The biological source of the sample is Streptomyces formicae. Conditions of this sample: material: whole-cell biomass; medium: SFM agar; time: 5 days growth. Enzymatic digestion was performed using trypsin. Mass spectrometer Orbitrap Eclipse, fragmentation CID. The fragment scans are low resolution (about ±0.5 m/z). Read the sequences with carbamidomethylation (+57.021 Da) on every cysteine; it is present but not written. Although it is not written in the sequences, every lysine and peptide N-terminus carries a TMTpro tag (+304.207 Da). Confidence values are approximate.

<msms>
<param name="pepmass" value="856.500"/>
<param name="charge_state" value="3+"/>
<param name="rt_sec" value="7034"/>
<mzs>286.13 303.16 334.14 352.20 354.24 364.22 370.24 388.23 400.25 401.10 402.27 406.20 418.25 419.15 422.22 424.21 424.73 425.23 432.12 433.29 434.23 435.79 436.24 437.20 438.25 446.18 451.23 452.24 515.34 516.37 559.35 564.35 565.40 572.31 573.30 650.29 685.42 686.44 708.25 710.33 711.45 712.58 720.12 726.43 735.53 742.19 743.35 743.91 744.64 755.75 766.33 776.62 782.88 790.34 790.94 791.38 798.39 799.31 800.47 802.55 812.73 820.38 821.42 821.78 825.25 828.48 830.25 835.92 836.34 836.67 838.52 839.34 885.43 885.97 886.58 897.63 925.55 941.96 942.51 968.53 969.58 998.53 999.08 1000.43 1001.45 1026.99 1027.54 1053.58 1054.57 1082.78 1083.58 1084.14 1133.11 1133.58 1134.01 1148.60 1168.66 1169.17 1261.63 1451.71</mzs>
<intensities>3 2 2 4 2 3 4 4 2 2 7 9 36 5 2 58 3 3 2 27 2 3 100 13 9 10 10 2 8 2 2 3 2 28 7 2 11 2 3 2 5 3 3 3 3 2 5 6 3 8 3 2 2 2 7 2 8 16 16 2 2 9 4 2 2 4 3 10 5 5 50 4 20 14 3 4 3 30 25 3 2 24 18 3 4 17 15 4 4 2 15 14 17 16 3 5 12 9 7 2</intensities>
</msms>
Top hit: LPPLMLSDDEALAVLLGLVAGR
Confidence: fairly confident
Modified residues: only the fixed ones | Elemental formula: C110[13C]7H200N26[15N]2O33S | Monoisotopic mass: 2566.4729 Da | Explained intensity: 35% | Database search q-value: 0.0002 | Protein's organism: Streptomyces formicae | Precursor neutral mass: 2566.478 Da | Stretches of unproven order: P2-L12, G17-L18, G21-R22
Interpreted peaks: y_3 303.16 | y_4 402.27 | y_6 572.31 | y_7 685.42 | y_8 798.39 | y_9 897.63 | y_10 968.53 | b_1 418.25 | b_13++ 835.92 | b_14++ 885.43 | b_15++ 941.96 | b_16++ 998.53 | b_18++ 1083.58 | b_19++ 1133.11 | b_20++ 1168.66 | b_5-H2O 838.52 | y_20++ or b_17++ 1026.99 | b_1 M+1 419.15 | y_6 M+1 573.30 | y_7 M+1 686.44 | b_5-H2O M+1 839.34